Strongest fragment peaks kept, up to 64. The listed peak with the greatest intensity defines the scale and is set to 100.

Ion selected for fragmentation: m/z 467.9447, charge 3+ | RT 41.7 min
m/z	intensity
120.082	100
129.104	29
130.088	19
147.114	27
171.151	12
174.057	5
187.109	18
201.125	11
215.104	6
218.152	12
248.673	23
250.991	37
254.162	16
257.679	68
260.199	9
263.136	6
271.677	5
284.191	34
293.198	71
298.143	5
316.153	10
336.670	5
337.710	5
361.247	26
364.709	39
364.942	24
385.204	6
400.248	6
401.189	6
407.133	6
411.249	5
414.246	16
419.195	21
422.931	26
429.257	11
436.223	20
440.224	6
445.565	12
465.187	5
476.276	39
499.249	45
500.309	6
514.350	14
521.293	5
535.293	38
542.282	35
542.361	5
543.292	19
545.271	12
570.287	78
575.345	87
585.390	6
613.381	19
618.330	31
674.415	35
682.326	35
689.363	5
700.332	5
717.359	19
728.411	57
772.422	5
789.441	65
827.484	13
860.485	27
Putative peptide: RKGSLADVVDTLK
Posterior probability: 99%
Other candidates: none
Mods: none; Chemical formula: C60H108N18O20; Intensity explained: 38%; Backbone bonds with an ion: 9 of 12; Observed mass: 1400.812 Da; Order not fixed by the main ion series: R1-S4
Fragment annotation:
120.082	100	?
129.104	29	y1-H2O
130.088	19	y1-NH3
147.114	27	y1
171.151	12	?
174.057	5	?
187.109	18	?
201.125	11	?
215.104	6	?
218.152	12	?
248.673	23	?
250.991	37	?
254.162	16	?
257.679	68	?
260.199	9	y2
263.136	6	?
271.677	5	b5²⁺
284.191	34	?
293.198	71	?
298.143	5	internal VDT-H2O
316.153	10	internal VDT
336.670	5	?
337.710	5	y6²⁺
361.247	26	y3
364.709	39	b7²⁺
364.942	24	?
385.204	6	?
400.248	6	?
401.189	6	?
407.133	6	?
411.249	5	b4-H2O
414.246	16	b8²⁺
419.195	21	?
422.931	26	?
429.257	11	b4
436.223	20	?
440.224	6	?
445.565	12	?
465.187	5	?
476.276	39	y4
499.249	45	?
500.309	6	?
514.350	14	?
521.293	5	b10²⁺
535.293	38	?
542.282	35	?
542.361	5	?
543.292	19	?
545.271	12	?
570.287	78	?
575.345	87	y5
585.390	6	a6
613.381	19	b6
618.330	31	?
674.415	35	y6
682.326	35	?
689.363	5	?
700.332	5	?
717.359	19	?
728.411	57	b7
772.422	5	y7-NH3
789.441	65	y7
827.484	13	b8
860.485	27	y8

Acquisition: The sample was sourced from Homo sapiens. Enzymatic digestion was performed using trypsin. Fragmentation by HCD.